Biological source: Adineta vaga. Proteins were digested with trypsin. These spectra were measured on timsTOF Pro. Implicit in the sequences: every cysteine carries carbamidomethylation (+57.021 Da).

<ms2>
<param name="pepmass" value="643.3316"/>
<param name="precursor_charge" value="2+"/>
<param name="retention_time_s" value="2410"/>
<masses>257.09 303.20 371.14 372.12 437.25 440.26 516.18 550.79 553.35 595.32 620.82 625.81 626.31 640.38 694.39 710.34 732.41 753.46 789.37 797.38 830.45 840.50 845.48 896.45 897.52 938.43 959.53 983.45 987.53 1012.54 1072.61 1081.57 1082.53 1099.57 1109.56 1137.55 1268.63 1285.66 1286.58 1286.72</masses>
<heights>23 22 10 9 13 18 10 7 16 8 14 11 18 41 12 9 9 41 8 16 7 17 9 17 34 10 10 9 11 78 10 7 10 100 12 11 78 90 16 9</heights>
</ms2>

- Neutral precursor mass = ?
  With 1.00728 as the proton mass, (m/z − 1.00728) × 2 = 1284.649 Da.

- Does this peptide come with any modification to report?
  No, there is none to report.

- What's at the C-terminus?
  That is lysine (K).

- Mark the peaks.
  303.20 (y3) | 371.14 (b3-H2O) | 437.25 (internal-SLHV) | 440.26 (y4) | 553.35 (y5) | 640.38 (y6) | 753.46 (y7) | 840.50 (y8) | 897.52 (y9) | 983.45 (b9) | 1012.54 (y10) | 1081.57 (y11-H2O) | 1082.53 (b10) | 1099.57 (y11) | 1285.66 (precursor)

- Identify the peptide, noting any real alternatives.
  WSDGSLSLHVGK
Assignment confidence: 99%

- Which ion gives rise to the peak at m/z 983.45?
  m/z 983.45 corresponds to b9, i.e. the first 9 residues (WSDGSLSLH), charge 1+.

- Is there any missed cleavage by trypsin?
  None present.